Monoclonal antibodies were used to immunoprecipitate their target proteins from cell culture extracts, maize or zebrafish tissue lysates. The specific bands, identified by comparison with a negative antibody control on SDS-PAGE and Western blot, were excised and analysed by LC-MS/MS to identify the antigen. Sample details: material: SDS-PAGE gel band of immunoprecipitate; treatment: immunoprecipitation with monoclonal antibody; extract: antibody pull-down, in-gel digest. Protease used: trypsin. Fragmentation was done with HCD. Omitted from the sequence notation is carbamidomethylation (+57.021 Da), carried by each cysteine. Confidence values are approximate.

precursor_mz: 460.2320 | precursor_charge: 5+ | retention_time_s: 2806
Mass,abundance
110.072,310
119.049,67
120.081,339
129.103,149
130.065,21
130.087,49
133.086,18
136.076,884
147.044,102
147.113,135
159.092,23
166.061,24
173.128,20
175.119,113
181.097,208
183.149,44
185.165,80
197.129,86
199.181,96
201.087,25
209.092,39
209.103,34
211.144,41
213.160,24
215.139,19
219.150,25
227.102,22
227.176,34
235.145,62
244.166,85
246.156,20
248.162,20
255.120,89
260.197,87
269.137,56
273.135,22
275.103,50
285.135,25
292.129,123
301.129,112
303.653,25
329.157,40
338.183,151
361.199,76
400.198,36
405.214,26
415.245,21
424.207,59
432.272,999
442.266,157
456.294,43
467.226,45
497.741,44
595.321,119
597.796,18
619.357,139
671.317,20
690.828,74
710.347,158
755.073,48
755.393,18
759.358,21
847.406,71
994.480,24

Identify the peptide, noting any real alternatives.
* YQLLVYHADSLFHDKEYR (99%)

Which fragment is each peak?
175.119: y(1), 338.183: y(2), 467.226: y(3), 595.321: y(4), 710.347: y(5), 847.406: y(6), 424.207: y(6)++, 994.480: y(7), 497.741: y(7)++, 597.796: y(9)++, 690.828: y(11)++, 759.358: y(12)++, 292.129: b(2), 405.214: b(3), 275.103: b(2)-NH3, 185.165: int LV-CO, 199.181: int LL-CO, 209.103: int HA, 213.160: int LV, 227.176: int LL, 273.135: int YH-CO, 285.135: int FH, 301.129: int YH, 400.198: int VYH, 110.072: H immonium, 120.081: F immonium, 136.076: Y immonium